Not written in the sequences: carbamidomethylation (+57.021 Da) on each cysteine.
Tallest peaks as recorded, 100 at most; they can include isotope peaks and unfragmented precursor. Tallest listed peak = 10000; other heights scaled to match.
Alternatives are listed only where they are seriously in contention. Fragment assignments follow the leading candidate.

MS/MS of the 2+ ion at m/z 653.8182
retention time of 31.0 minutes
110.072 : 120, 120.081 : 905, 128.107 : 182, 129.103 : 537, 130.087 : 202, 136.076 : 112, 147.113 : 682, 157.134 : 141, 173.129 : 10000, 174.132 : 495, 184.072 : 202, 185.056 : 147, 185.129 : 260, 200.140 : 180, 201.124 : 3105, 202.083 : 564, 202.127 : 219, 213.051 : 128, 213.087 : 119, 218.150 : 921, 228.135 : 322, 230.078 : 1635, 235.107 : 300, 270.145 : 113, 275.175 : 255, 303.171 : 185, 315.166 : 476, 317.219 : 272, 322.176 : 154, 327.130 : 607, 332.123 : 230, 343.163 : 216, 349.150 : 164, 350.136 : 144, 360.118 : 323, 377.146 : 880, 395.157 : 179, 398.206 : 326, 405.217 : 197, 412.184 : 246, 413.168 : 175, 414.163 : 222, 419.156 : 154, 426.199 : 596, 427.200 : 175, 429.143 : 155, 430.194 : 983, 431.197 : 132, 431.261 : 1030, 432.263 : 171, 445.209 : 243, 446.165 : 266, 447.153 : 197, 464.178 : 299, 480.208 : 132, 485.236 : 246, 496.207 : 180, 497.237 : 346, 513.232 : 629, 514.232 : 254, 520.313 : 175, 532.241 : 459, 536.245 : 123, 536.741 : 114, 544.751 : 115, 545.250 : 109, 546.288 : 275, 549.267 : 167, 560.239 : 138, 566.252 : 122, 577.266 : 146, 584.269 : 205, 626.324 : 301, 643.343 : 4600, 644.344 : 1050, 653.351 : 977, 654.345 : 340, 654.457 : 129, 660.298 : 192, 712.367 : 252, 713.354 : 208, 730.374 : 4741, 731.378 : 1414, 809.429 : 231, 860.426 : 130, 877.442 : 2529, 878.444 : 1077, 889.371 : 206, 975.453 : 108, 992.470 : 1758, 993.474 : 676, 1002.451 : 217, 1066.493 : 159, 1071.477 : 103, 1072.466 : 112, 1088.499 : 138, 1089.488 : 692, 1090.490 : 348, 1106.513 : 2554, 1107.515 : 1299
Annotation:
  147.113 y1 +K
  218.150 y2 +A
  317.219 y3 +V
  431.261 y4 +N
  546.288 y5 +D
  643.343 y6 +P
  322.176 y6^2
  730.374 y7 +S
  877.442 y8 +F
  992.470 y9 +D
  1106.513 y10 +N
  201.124 b2 +SL
  315.166 b3 +N
  430.194 b4 +D
  577.266 b5 +F
  1089.488 b10
  129.103 y1-H2O
  130.087 y1-NH3
  200.140 y2-H2O
  712.367 y7-H2O
  713.354 y7-NH3
  1088.499 y10-H2O
  544.751 y10-H2O^2
  412.184 b4-H2O
  413.168 b4-NH3
  560.239 b5-NH3
  1071.477 b10-H2O
  1072.466 b10-NH3
  173.129 a2
  549.267 a5
  202.083 ND-CO internal
  213.087 PD internal
  228.135 LN internal
  230.078 ND internal
  235.107 FS internal
  327.130 PDN internal
  332.123 DFS-H2O internal
  343.163 LND internal
  350.136 DFS internal
  377.146 NDF internal
  414.163 SPDN internal
  426.199 PDNV internal
  464.178 NDFS internal
  497.237 PDNVA internal
  120.081 Imm-F
  174.132 a2+i
  202.127 b2+i
  427.200 PDNV internal+i
  431.197 b4+i
  432.263 y4+i
  545.250 y10-H2O^2+i
  644.344 y6+i
  731.378 y7+i
  878.444 y8+i
  993.474 y9+i
  1090.490 b10+i
  1107.515 y10+i
Best candidate: SLNDFSPDNVAK
Assignment confidence: 99%
Error: +1.3 ppm; Explained intensity: 84%; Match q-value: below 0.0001; Species: Photorhabdus laumondii; Neutral mass: 1305.622 Da; Order not fixed by the main ion series: S1-L2

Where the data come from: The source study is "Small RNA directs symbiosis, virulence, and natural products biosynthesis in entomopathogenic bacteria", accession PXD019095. The sample analysed here came from Photorhabdus laumondii. Peptides were produced with trypsin as the protease. Measurements were performed with Q Exactive as the instrument.